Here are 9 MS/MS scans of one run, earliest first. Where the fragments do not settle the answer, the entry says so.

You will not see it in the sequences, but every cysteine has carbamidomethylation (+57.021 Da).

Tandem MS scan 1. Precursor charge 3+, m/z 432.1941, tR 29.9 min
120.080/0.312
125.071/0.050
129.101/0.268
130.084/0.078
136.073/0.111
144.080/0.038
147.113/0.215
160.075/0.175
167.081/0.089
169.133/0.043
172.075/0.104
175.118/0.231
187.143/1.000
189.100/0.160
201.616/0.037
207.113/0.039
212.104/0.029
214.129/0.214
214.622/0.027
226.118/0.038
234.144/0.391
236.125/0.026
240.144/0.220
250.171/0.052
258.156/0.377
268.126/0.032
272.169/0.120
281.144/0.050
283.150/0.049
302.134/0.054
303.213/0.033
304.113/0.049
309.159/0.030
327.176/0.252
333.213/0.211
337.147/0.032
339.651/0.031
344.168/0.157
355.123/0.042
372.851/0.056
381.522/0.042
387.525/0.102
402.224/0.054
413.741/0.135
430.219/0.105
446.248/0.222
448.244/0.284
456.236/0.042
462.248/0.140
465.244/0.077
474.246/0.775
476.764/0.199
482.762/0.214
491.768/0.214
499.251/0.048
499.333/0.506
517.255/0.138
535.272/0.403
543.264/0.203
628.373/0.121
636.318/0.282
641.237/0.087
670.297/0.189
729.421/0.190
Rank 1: RTS(+79.97)FSTSDVSK
Conf.: 85%
Close rivals: RTSFS(+79.97)TSDVSK 5%; RT(+79.97)SFSTSDVSK 5%
PTMs: phosphorylation on S3 | Precursor error: +0.2 ppm | Backbone bonds with an ion: 7 of 10 | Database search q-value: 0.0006 | Protein: Unconventional myosin-IXb (MYO9B, Q13459)
Annotation (top candidate): 120.08 -> Imm-F, 129.10 -> y1-H2O, 130.08 -> y1-NH3, 147.11 -> y1, 234.14 -> y2, 240.14 -> b2-H2O, 258.16 -> b2, 281.14 -> b5-H3PO4²⁺, 302.13 -> SDV internal, 304.11 -> TSD internal, 327.18 -> b3-H3PO4, 333.21 -> y3, 448.24 -> y4, 474.25 -> b4-H3PO4, 535.27 -> y5, 636.32 -> y6

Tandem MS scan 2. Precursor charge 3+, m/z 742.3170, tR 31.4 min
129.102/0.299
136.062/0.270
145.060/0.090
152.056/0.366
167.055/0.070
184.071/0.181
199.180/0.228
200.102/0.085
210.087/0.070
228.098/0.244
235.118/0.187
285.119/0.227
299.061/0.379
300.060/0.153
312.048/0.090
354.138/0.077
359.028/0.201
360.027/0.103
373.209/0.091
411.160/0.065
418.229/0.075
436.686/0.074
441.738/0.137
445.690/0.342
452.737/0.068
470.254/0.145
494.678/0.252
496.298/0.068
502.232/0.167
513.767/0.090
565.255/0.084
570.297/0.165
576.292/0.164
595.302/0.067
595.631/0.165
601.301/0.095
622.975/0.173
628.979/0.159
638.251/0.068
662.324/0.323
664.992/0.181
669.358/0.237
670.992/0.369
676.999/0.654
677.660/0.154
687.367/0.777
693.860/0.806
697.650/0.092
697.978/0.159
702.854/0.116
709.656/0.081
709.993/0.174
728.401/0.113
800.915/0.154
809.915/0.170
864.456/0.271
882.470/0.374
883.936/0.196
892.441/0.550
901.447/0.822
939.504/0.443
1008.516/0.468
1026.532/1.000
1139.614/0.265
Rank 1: SGT(+79.97)GS(+79.97)GGSTPHISGPGPGRPSSK
Conf.: 25%
Close rivals: SGT(+79.97)GSGGST(+79.97)PHISGPGPGRPSSK 20%; S(+79.97)GTGS(+79.97)GGSTPHISGPGPGRPSSK 15%; S(+79.97)GTGSGGST(+79.97)PHISGPGPGRPSSK 15%
Annotation (top candidate): 129.10 -> y1-H2O, 145.06 -> b2, 228.10 -> b3-H3PO4, 235.12 -> PH internal, 285.12 -> b4-H3PO4, 418.23 -> y4, 441.74 -> y9²⁺, 470.25 -> y10²⁺, 494.68 -> b11-H3PO4²⁺, 513.77 -> y11²⁺, 687.37 -> y14²⁺, 709.66 -> precursor-H3PO4³⁺, 709.99 -> precursor-H3PO4³⁺ 13C, 728.40 -> y7, 800.92 -> y17-H2O²⁺, 809.92 -> y17²⁺, 864.46 -> y9-H2O, 882.47 -> y9, 901.45 -> y20-H3PO4²⁺, 939.50 -> y10, 1008.52 -> y11-H2O, 1026.53 -> y11, 1139.61 -> y12

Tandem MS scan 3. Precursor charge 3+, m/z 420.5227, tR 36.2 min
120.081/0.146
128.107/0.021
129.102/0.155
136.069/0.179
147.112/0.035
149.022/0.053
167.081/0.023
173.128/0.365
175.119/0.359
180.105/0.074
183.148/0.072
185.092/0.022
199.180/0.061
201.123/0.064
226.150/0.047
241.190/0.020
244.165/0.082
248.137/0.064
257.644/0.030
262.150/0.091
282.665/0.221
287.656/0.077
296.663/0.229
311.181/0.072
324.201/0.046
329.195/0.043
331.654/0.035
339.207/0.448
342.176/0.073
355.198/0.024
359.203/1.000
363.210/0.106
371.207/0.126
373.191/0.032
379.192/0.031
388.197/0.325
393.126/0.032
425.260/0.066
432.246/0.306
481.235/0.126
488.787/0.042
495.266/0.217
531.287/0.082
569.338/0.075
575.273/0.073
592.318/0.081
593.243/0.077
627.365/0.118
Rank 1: SLS(+79.97)RS(+79.97)PLPSR
Conf.: 98%
Close rivals: -
PTMs: phosphorylation on S3 and phosphorylation on S5 | Precursor error: -0.8 ppm | Backbone bonds with an ion: 5 of 9 | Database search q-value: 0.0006 | Protein: Cyclin-dependent kinase 12 (CDK12, Q9NYV4)
Annotation: 173.13 -> a2, 175.12 -> y1, 180.11 -> y3²⁺, 201.12 -> b2, 262.15 -> y2, 342.18 -> y3-NH3, 359.20 -> y3, 481.24 -> y8-H3PO4²⁺, 569.34 -> y5, 593.24 -> b5-H3PO4

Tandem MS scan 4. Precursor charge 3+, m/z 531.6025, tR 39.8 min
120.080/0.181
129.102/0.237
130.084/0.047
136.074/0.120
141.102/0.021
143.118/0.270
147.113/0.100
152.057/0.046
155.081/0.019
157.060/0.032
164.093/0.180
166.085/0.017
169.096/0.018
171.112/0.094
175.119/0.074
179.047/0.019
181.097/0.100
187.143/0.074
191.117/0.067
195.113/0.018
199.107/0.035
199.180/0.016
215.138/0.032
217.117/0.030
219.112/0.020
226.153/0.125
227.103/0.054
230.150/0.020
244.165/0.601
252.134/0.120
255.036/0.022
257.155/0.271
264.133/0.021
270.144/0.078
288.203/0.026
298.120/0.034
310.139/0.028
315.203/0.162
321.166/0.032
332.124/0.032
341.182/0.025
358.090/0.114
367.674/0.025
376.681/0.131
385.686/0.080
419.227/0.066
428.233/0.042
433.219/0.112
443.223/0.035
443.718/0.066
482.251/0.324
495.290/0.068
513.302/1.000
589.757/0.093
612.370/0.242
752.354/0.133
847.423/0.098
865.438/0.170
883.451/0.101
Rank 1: SSGKT(+79.97)PETLVPTAPK
Conf.: 40%
Close rivals: SS(+79.97)GKTPETLVPTAPK 25%; S(+79.97)SGKTPETLVPTAPK 25%; SSGKTPET(+79.97)LVPTAPK 10%
Protein: Mediator of DNA damage checkpoint protein 1 (MDC1, Q14676)
Annotation (top candidate): 129.10 -> y1-H2O, 130.08 -> y1-NH3, 141.10 -> AP-CO internal, 147.11 -> y1, 157.06 -> b2-H2O, 169.10 -> AP internal, 171.11 -> PT-CO internal, 181.10 -> PT-H2O internal, 187.14 -> TL-CO internal, 199.11 -> PT internal, 215.14 -> TL internal, 226.15 -> y2-H2O, 227.10 -> PE internal, 244.17 -> y2, 252.13 -> PTA-H2O internal, 257.16 -> y5²⁺, 270.14 -> PTA internal, 315.20 -> y3, 385.69 -> b8-H3PO4²⁺, 443.22 -> b5-H3PO4, 495.29 -> y5-H2O, 513.30 -> y5, 612.37 -> y6, 883.45 -> b9-H3PO4

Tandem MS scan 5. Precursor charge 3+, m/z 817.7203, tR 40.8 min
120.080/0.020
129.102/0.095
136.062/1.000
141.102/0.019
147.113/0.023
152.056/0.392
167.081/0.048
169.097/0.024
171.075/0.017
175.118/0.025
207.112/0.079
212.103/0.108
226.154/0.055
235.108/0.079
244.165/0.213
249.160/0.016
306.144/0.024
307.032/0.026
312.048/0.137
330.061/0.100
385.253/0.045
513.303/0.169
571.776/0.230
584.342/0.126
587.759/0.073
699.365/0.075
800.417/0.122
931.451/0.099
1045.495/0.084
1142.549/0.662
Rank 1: VSKS(+79.97)PSPASTSTVPNMTDAPTAPK
Conf.: 30%
Close rivals: VSKSPS(+79.97)PASTSTVPNMTDAPTAPK 25%; VS(+79.97)KSPSPASTSTVPNMTDAPTAPK 15%; VSKSPSPASTS(+79.97)TVPNMTDAPTAPK 5%
Annotation (top candidate): 129.10 -> y1-H2O, 147.11 -> y1, 169.10 -> b2-H2O, 212.10 -> PN internal, 226.15 -> y2-H2O, 244.17 -> y2, 513.30 -> y5, 571.78 -> y11²⁺, 584.34 -> y6, 699.37 -> y7, 800.42 -> y8, 931.45 -> y9, 1045.50 -> y10, 1142.55 -> y11

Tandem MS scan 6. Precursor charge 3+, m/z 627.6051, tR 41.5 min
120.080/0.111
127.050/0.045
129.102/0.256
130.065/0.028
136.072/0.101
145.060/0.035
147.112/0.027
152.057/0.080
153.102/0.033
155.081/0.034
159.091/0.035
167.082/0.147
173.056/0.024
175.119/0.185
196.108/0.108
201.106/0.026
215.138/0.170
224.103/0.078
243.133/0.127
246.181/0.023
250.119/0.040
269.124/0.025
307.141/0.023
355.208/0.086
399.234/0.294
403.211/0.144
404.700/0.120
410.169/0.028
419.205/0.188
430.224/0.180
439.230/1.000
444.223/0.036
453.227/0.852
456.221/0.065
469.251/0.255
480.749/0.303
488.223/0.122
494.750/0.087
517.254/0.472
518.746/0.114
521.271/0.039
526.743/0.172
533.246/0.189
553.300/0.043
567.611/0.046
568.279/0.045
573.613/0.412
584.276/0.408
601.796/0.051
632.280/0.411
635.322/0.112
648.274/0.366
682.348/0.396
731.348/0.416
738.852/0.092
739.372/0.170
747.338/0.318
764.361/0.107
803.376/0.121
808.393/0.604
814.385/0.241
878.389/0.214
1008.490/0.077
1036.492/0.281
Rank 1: IERPGEGS(+79.97)PMVDNPM(+15.99)R
Conf.: 80%
Close rivals: IERPGEGS(+79.97)PM(+15.99)VDNPMR 15%
Protein: E3 ubiquitin-protein ligase UHRF1 (UHRF1, Q96T88)
Annotation (top candidate): 155.08 -> PG internal, 175.12 -> y1, 215.14 -> a2, 243.13 -> b2, 355.21 -> y3-CH4SO, 399.23 -> b3, 404.70 -> b8-H3PO4²⁺, 419.21 -> y3, 453.23 -> b9-H3PO4²⁺, 456.22 -> y8-CH4SO²⁺, 469.25 -> y4-CH4SO, 488.22 -> y8²⁺, 518.75 -> b10-H3PO4²⁺, 533.25 -> y4, 553.30 -> b5, 568.28 -> b11-H3PO4²⁺, 584.28 -> y5-CH4SO, 648.27 -> y5, 682.35 -> b6, 731.35 -> b14-H3PO4²⁺, 739.37 -> b7, 747.34 -> y6, 808.39 -> b8-H3PO4, 814.39 -> y7-CH4SO, 878.39 -> y7, 1036.49 -> b10-H3PO4

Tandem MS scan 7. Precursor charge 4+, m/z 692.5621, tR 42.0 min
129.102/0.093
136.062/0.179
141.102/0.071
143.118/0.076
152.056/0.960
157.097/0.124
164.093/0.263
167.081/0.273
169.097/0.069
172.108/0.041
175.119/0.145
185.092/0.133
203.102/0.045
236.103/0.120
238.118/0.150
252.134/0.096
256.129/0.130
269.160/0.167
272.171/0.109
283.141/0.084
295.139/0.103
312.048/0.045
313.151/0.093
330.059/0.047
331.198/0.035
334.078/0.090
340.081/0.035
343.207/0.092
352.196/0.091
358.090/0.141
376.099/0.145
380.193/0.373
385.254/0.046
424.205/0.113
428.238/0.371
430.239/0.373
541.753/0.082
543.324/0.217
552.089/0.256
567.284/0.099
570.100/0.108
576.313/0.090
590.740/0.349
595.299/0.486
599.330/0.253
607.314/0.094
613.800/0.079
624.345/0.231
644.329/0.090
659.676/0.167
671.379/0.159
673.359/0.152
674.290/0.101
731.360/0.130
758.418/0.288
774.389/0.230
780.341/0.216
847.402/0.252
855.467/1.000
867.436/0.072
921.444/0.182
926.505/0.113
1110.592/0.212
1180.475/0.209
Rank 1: S(+79.97)PS(+79.97)PPTQHTGQPPGQPSAPSQLSAPR
Conf.: 80%
Close rivals: SPS(+79.97)PPTQHT(+79.97)GQPPGQPSAPSQLSAPR 5%
Protein: Rho GTPase-activating protein 17 (ARHGAP17, Q68EM7)
Annotation (top candidate): 167.08 -> b2-H3PO4, 172.11 -> y3²⁺, 175.12 -> y1, 238.12 -> PSA-H2O internal, 252.13 -> PPG internal, 256.13 -> PSA internal, 272.17 -> y2, 283.14 -> GQP internal, 295.14 -> QPS-H2O internal, 313.15 -> QPS internal, 334.08 -> b3-H3PO4, 343.21 -> y3, 380.19 -> GQPP internal, 428.24 -> y8²⁺, 430.24 -> y4, 543.32 -> y5, 590.74 -> b11-H3PO4²⁺, 671.38 -> y6, 758.42 -> y7, 780.34 -> b15-H3PO4²⁺, 855.47 -> y8, 926.51 -> y9, 1110.59 -> y11, 1180.48 -> b11-H3PO4

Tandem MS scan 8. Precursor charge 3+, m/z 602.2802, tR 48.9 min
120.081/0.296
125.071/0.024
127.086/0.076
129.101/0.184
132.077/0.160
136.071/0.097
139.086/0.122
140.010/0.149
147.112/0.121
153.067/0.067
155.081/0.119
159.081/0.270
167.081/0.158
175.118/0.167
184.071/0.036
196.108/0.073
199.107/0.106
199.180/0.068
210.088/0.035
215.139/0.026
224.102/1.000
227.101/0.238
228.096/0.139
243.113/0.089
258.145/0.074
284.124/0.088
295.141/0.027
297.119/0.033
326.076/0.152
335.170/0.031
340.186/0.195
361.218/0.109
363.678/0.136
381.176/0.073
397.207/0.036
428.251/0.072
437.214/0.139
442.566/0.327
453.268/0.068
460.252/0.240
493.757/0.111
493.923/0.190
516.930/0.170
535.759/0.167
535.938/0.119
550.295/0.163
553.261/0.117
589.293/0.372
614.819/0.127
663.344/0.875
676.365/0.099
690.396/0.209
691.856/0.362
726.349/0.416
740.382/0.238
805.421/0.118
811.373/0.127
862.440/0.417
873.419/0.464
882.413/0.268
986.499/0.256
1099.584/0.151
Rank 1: TGS(+79.97)PGPELLFHEGQQK
Conf.: 70%
Close rivals: T(+79.97)GSPGPELLFHEGQQK 30%
Protein: Zinc finger MYM-type protein 3 (ZMYM3, Q14202)
Annotation (top candidate): 120.08 -> Imm-F, 127.09 -> PG-CO internal, 129.10 -> y1-H2O, 147.11 -> y1, 155.08 -> PG internal, 199.11 -> PE-CO internal, 227.10 -> PE internal, 228.10 -> b3-H3PO4, 258.15 -> y2-NH3, 284.12 -> GPE internal, 326.08 -> b3, 340.19 -> PEL internal, 363.68 -> y6²⁺, 381.18 -> PGPE internal, 397.21 -> GPEL internal, 437.21 -> y7²⁺, 453.27 -> PELL internal, 460.25 -> y4, 493.76 -> y8²⁺, 493.92 -> y13³⁺, 550.30 -> y9²⁺, 589.29 -> y5, 614.82 -> y10²⁺, 663.34 -> y11²⁺, 691.86 -> y12²⁺, 726.35 -> y6, 740.38 -> y13²⁺, 873.42 -> y7, 986.50 -> y8, 1099.58 -> y9

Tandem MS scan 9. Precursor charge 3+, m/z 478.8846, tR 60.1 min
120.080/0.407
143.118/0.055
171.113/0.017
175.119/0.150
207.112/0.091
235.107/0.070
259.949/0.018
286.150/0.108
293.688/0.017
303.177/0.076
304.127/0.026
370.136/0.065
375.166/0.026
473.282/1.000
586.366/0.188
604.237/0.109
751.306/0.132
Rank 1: SFS(+79.97)ADNFIGIQR
Conf.: 95%
Close rivals: S(+79.97)FSADNFIGIQR 5%
PTMs: phosphorylation on S3 | Precursor error: -1.4 ppm | Backbone bonds with an ion: 5 of 11 | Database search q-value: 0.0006 | Protein: Cyclin-Y-like protein 1 (CCNYL1, Q8N7R7)
Annotation (top candidate): 120.08 -> Imm-F, 143.12 -> IG-CO internal, 171.11 -> IG internal, 175.12 -> y1, 207.11 -> a2, 235.11 -> b2, 286.15 -> y2-NH3, 293.69 -> y5²⁺, 303.18 -> y2, 304.13 -> b3-H3PO4, 375.17 -> b4-H3PO4, 473.28 -> y4, 586.37 -> y5, 604.24 -> b6-H3PO4, 751.31 -> b7-H3PO4

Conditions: The sample is from Homo sapiens. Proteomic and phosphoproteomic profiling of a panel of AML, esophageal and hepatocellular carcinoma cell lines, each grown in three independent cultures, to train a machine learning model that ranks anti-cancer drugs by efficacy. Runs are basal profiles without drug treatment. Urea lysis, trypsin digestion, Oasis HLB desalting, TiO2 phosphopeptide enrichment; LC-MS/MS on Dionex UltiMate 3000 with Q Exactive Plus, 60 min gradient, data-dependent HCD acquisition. Conditions of this sample: material: cancer cell line. Proteolysis was carried out with trypsin. The spectra were recorded on Q Exactive Plus.